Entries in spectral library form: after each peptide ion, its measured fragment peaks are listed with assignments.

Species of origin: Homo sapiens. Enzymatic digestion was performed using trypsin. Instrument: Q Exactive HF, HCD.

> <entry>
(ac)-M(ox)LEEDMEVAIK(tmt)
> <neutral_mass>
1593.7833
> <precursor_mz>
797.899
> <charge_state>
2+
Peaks
110.0715 / 17%
120.0809 / 10%
136.0757 / 18%
169.0607 / 8%
175.1188 / 11%
185.1274 / 8%
187.0712 / 24%
190.0531 / 56% (b1)
201.0868 / 13%
212.1027 / 9%
215.1388 / 13%
227.0660 / 10%
229.1182 / 11%
230.0771 / 7%
230.1701 / 49% (whole tag)
230.1764 / 13%
240.0977 / 17%
241.0818 / 10%
243.1338 / 29%
245.0766 / 29%
258.1082 / 13%
259.0923 / 8%
298.2108 / 11%
302.0979 / 18%
303.1371 / 17% (b2)
316.1137 / 12%
341.1451 / 8%
356.1082 / 8%
369.1404 / 8%
372.1766 / 7% (internal-LEE)
376.2754 / 100% (y1)
413.1299 / 8%
477.3230 / 53%
487.2026 / 14% (internal-LEED)
489.3599 / 23% (y2)
560.3969 / 32% (y3)
576.3918 / 44%
659.4644 / 12% (y4)
675.4590 / 18%
788.5076 / 8% (y5)
Estimated probability: 99%

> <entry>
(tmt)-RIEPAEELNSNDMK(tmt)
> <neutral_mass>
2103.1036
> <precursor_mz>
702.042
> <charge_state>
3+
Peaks
173.1497 / 9%
175.1190 / 11%
230.1702 / 100% (whole tag)
300.7051 / 10%
314.7025 / 14% (b3 2+)
345.1970 / 25%
363.2286 / 11% (b4 2+)
376.2756 / 73% (y1)
384.7502 / 12%
386.2715 / 9% (b1)
398.7474 / 11% (b5 2+)
449.2712 / 21%
460.3101 / 17%
463.2687 / 32% (b6 2+)
473.2555 / 10%
475.3441 / 34%
507.3162 / 49% (y2)
513.7927 / 30%
517.8237 / 10%
527.7902 / 48% (b7 2+)
584.3322 / 10% (b8 2+)
590.3707 / 9%
601.3147 / 25%
611.3713 / 23% (b3-NH3)
622.3431 / 19% (y3)
628.3979 / 15% (b3)
641.3536 / 9% (b9 2+)
652.3741 / 21%
659.4272 / 12%
700.3826 / 14%
736.3857 / 12% (y4)
823.4171 / 17% (y5)
897.5347 / 13% (a6)
925.5303 / 20% (b6)
928.4940 / 24%
937.4610 / 12% (y6)
1026.5780 / 21% (a7)
1054.5726 / 28% (b7)
1245.7043 / 9%
1248.7125 / 10%
Estimated probability: 99%

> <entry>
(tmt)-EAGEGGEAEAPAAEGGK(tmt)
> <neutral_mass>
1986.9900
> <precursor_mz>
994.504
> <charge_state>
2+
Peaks
173.1496 / 8%
186.1529 / 8%
188.1596 / 8%
208.1257 / 8%
230.1701 / 100% (whole tag)
331.2175 / 32% (a1)
359.2124 / 56% (b1)
376.2755 / 23% (y1)
402.2548 / 11% (a2)
430.2496 / 28% (b2)
433.2970 / 18% (y2)
487.2710 / 20% (b3)
490.3183 / 57% (y3)
588.3189 / 20% (a4)
616.3138 / 33% (b4)
619.3610 / 25% (y4)
673.3351 / 17% (b5)
690.3978 / 26% (y5)
704.3690 / 7%
730.3563 / 20% (b6)
761.4350 / 8% (y6)
831.4039 / 19% (a7)
840.4774 / 6% (y7-H2O)
858.4875 / 88% (y7)
859.3988 / 48% (b7)
902.4411 / 7% (a8)
929.5245 / 31% (y8)
930.4362 / 32% (b8)
985.4968 / 7% (precursor-H2O 2+)
1031.4839 / 16% (a9)
1041.4674 / 6% (b9-H2O)
1058.5665 / 8% (y9)
1059.4786 / 65% (b9)
1102.5199 / 6% (a10)
1129.6036 / 10% (y10)
1130.5156 / 34% (b10)
1298.6051 / 6% (b12)
1372.6887 / 9% (y13)
1830.8732 / 8%
1833.8806 / 9%
Estimated probability: 99%

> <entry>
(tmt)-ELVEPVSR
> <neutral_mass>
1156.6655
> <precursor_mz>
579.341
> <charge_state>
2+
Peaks
112.0872 / 11% (immonium R-NH3)
115.0868 / 11%
116.0709 / 9%
158.0924 / 21% (y1-NH3)
169.1335 / 22% (internal-PV-CO)
175.1189 / 61% (y1)
197.1285 / 14% (internal-PV)
202.1185 / 9%
208.1968 / 15%
230.1700 / 49% (whole tag)
230.1765 / 25%
245.1243 / 22% (y2-NH3)
248.1868 / 8%
262.1509 / 10% (y2)
273.2190 / 7%
331.2172 / 19% (a1)
345.2035 / 23%
359.2124 / 47% (b1)
384.2961 / 16%
440.2612 / 6% (y4-H2O)
441.2453 / 24% (y4-NH3)
444.3019 / 11% (a2)
458.2718 / 88% (y4)
472.2966 / 61% (b2)
481.3488 / 9%
543.3707 / 10% (a3)
570.3343 / 6% (precursor-H2O 2+)
571.3652 / 62% (b3)
672.4124 / 14% (a4)
686.3832 / 10% (y6)
700.4074 / 100% (b4)
797.4597 / 10% (b5)
799.4674 / 28% (y7)
814.4836 / 14%
928.5093 / 11%
985.5331 / 8%
999.5458 / 18%
1000.5469 / 41%
1002.5559 / 19%
1003.5539 / 50%
Estimated probability: 99%

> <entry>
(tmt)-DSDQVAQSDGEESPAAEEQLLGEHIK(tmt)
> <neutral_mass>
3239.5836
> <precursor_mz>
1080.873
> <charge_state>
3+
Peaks
110.0716 / 27% (immonium H)
138.0549 / 13%
141.1022 / 11% (internal-PA-CO)
169.0971 / 24% (internal-PA)
187.0713 / 14% (internal-GE)
199.0713 / 15% (internal-ES-H2O)
200.1028 / 10% (internal-AQ)
201.0867 / 11% (internal-AE)
217.0816 / 15% (internal-ES)
227.0660 / 10%
230.1701 / 55% (whole tag)
230.1765 / 16%
240.1341 / 20% (internal-PAA)
241.0817 / 38% (internal-EE-H2O)
245.0766 / 33%
258.1083 / 11% (internal-EQ)
259.0923 / 26% (internal-EE)
313.7127 / 10% (y3 2+)
345.1967 / 16% (b1)
369.1766 / 20% (internal-PAAE)
376.2753 / 100% (y1)
393.2320 / 9%
477.3233 / 12%
489.3595 / 63% (y2)
540.3027 / 20%
547.2559 / 76% (b3)
626.2780 / 12% (internal-PAAEEQ)
626.4184 / 41% (y3)
668.3619 / 40%
675.3143 / 91% (b4)
746.3870 / 30% (a5)
774.3821 / 77% (b5)
781.4456 / 15%
812.4822 / 62% (y5)
845.4196 / 52% (b6)
895.4893 / 11%
925.5662 / 39% (y6)
973.4781 / 41% (b7)
1038.6504 / 15% (y7)
1175.5352 / 16% (b9)
Estimated probability: 99%

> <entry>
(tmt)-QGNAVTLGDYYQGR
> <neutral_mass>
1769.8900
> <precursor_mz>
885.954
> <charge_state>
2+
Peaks
110.0716 / 14%
112.0872 / 9% (immonium R-NH3)
112.1124 / 9%
116.0709 / 8%
136.0757 / 51% (immonium Y)
158.0924 / 18% (y1-NH3)
165.0691 / 8%
173.1497 / 13%
175.1190 / 28% (y1)
176.1596 / 13%
186.1531 / 9%
188.1597 / 16%
190.0532 / 20%
230.1703 / 100% (whole tag)
230.1765 / 12%
232.1403 / 13% (y2)
247.1968 / 10%
299.1391 / 9%
326.1458 / 8%
330.2338 / 24% (a1)
345.1964 / 8%
358.2288 / 31% (b1)
376.2752 / 14%
415.2502 / 12% (b2)
501.2975 / 10% (a3)
529.2933 / 38% (b3)
572.3354 / 18% (a4)
600.3303 / 43% (b4)
671.4034 / 11% (a5)
686.3257 / 82% (y5)
699.3989 / 33% (b5)
782.4351 / 11% (b6-H2O)
800.4462 / 20% (b6)
817.4268 / 8%
824.3610 / 8%
858.3732 / 9% (y7)
1072.5061 / 14% (y9)
1085.5784 / 26% (b9)
1413.6757 / 13% (y13)
1613.7711 / 18%
Estimated probability: 99%